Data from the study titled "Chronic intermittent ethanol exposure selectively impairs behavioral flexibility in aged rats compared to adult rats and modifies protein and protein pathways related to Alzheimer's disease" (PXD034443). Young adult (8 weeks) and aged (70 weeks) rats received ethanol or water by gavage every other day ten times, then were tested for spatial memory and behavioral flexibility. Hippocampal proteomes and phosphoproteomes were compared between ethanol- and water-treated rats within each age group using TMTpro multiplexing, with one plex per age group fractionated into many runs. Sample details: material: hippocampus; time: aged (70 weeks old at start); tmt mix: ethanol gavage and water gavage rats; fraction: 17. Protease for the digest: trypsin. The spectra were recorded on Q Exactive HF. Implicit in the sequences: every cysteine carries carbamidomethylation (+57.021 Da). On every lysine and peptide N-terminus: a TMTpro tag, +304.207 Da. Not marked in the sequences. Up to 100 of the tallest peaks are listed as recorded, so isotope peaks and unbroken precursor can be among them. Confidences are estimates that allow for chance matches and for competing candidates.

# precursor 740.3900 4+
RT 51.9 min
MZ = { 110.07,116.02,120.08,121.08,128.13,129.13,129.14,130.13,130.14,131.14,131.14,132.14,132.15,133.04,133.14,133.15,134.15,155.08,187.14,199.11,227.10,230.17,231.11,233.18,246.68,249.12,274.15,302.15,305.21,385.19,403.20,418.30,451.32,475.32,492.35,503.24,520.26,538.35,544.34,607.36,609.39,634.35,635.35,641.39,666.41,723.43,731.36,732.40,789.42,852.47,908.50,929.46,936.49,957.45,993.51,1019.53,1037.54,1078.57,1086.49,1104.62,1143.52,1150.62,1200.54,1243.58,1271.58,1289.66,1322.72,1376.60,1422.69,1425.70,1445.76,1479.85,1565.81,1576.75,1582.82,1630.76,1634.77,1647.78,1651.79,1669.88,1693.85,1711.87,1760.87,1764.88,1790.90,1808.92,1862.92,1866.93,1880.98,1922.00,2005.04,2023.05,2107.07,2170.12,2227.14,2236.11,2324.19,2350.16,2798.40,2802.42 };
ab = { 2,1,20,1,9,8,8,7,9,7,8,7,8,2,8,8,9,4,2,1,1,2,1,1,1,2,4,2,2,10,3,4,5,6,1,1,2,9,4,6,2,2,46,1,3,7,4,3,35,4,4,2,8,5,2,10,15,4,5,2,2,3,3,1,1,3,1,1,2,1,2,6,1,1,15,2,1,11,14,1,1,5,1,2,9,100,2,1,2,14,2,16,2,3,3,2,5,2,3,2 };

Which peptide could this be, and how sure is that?
LGCPGFTLPEHRPNPEEGGASK
Match confidence: almost certain, 99%

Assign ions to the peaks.
451.32 is y1, 538.35 is y2, 609.39 is y3, 666.41 is y4, 723.43 is y5, 852.47 is y6, 1078.57 is y8, 1289.66 is y10, 1445.76 is y11, 1582.82 is y12, 1711.87 is y13, 1808.92 is y14, 1922.00 is y15, 2023.05 is y16, 2170.12 is y17, 2227.14 is y18, 2324.19 is y19, 418.30 is b1, 475.32 is b2, 635.35 is b3, 732.40 is b4, 789.42 is b5, 936.49 is b6, 1037.54 is b7, 1150.62 is b8, 1669.88 is b12, 1880.98 is b14, 2107.07 is b16, 2236.11 is b17, 2350.16 is b19, 1565.81 is y12-NH3, 1693.85 is y13-H2O, 1790.90 is y14-H2O, 2005.04 is y16-H2O, 1019.53 is b7-H2O, 607.36 is a3, 908.50 is a6, 155.08 is int(PG), 199.11 is int(PE-CO), 227.10 is int(PE), 231.11 is int(FT-H2O), 249.12 is int(FT), 302.15 is int(PGF), 403.20 is int(PGFT), 520.26 is int(PEHR), 731.36 is int(PEHRPN), 110.07 is imm H, 120.08 is imm F, 133.04 is imm C(cam), 305.21 is whole tag, 128.13 is tag reporter, 129.13 is tag reporter, 129.14 is tag reporter, 130.13 is tag reporter, 130.14 is tag reporter, 131.14 is tag reporter, 131.14 is tag reporter, 132.14 is tag reporter, 132.15 is tag reporter, 133.14 is tag reporter, 133.15 is tag reporter, 134.15 is tag reporter, 121.08 is imm F 13C

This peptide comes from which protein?
Glutamate--cysteine ligase catalytic subunit (Gclc, P19468), residues 150 to 171.

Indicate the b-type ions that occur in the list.
b1, b2, b3, b4, b5, b6, b7, b8, b12, b14, b16, b17 and b19.

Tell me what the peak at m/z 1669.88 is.
m/z 1669.88 represents b12, namely the first 12 residues (LGCPGFTLPEHR), charge 1+.

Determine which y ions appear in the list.
y1, y2, y3, y4, y5, y6, y8, y10, y11, y12, y13, y14, y15, y16, y17, y18 and y19.